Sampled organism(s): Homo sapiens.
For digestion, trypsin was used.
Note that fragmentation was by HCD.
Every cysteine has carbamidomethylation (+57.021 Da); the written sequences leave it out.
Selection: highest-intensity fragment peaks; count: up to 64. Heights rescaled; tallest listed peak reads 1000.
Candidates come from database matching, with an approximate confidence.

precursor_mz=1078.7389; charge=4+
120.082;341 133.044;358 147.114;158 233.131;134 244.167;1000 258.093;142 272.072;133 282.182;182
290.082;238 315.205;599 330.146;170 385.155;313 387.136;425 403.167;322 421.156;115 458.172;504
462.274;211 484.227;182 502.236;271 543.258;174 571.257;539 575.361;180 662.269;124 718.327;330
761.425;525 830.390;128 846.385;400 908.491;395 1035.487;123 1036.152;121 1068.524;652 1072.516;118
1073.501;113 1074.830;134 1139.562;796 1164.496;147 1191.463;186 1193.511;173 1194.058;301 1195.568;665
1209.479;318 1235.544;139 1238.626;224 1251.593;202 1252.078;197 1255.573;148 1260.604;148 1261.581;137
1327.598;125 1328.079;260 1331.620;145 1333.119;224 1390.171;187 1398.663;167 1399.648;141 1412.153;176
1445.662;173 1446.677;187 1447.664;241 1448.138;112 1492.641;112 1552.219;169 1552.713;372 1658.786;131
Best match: ECLVCTGCQTPLAGQQFTSRDEDPYCVACFGELFAPK, 90%
PTMs: only the fixed ones | Monoisotopic mass: 4310.8840 Da | Share of listed intensity explained: 52% | Cleavages seen: 17 of 36 | Organism: Homo sapiens | Residues the ladder does not order: E1-C2, T6-T10, P11-D23, P24-Y25, G31-E32
Interpreted peaks: y1 = 147.114, y2 = 244.167, y3 = 315.205, y4 = 462.274, y5 = 575.361, y7 = 761.425, y8 = 908.491, y9 = 1068.524, y10 = 1139.562, y11 = 1238.626, y12 = 1398.663, y14 = 1658.786, y27++ = 1552.219, b2 = 290.082, b3 = 403.167, b4 = 502.236, b5 = 662.269, b10 = 1209.479, b2-H2O = 272.072, b3-H2O = 385.155, b4-H2O = 484.227, b10-H2O = 1191.463, int PLA = 282.182, int PYC = 421.156, immonium F = 120.082, immonium C(cam) = 133.044, y27++ isotope = 1552.713